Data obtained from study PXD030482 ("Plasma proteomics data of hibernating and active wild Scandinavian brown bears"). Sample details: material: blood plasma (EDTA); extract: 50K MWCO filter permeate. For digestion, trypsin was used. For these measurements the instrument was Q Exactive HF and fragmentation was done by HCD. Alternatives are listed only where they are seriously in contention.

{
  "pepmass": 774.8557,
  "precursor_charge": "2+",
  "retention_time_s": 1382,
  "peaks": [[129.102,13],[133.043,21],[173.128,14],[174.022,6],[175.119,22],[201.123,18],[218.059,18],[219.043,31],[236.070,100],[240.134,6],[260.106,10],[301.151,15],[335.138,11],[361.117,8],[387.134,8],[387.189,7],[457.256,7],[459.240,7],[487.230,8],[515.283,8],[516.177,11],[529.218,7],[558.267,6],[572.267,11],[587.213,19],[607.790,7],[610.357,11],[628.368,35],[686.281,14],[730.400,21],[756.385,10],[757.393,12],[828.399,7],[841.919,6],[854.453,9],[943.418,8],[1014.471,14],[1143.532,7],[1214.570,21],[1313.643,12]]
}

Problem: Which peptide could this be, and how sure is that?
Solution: VTGEKLPEC[Carbamidomethyl]EAVC[Carbamidomethyl]G (secure)

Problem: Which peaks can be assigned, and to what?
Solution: 133.043 (imm C(cam)); 173.128 (a2); 201.123 (b2); 218.059 (y2-H2O); 236.070 (y2); 240.134 (b3-H2O); 260.106 (int. VC[Carbamidomethyl]); 335.138 (y3); 361.117 (int. C[Carbamidomethyl]EA); 387.134 (int. PEC[Carbamidomethyl]); 387.189 (b4); 515.283 (b5); 516.177 (int. PEC[Carbamidomethyl]E); 572.267 (b10²⁺); 587.213 (int. PEC[Carbamidomethyl]EA); 607.790 (b11²⁺); 610.357 (b6-H2O); 628.368 (b6); 686.281 (int. PEC[Carbamidomethyl]EAV); 854.453 (b8); 1143.532 (b10); 1214.570 (b11); 1313.643 (b12)

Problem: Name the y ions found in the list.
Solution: y2 and y3.